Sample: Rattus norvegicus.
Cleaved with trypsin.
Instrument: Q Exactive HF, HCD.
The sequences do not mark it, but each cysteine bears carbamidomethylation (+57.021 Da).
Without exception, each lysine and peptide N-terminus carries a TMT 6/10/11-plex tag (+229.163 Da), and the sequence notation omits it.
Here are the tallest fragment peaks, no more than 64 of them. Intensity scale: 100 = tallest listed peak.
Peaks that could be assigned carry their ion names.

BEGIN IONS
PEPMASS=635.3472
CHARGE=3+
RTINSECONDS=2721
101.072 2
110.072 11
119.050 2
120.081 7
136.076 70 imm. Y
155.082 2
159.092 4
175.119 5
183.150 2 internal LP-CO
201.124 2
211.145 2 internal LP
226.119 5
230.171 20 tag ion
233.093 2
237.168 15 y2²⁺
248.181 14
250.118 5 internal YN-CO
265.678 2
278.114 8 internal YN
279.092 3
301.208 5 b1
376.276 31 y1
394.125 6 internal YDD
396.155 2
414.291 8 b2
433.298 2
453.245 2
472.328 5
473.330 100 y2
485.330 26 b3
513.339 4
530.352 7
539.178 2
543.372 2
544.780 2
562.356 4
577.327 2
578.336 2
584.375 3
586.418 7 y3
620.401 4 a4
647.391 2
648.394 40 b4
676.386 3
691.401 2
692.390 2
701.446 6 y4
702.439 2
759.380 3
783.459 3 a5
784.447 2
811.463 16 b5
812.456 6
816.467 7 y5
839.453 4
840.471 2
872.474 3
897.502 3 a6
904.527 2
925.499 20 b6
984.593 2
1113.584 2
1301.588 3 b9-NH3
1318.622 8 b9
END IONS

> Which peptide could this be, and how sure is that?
{"ALAYYNYDDLPK": "99%"}

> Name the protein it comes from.
Acyl-coenzyme A thioesterase 1 (Acot1, O88267), residues 187 to 198 (not unique: other genes encoding it, 2).

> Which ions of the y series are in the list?
y1, y2, y3, y4 and y5.

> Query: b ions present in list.
b1, b2, b3, b4, b5, b6 and b9.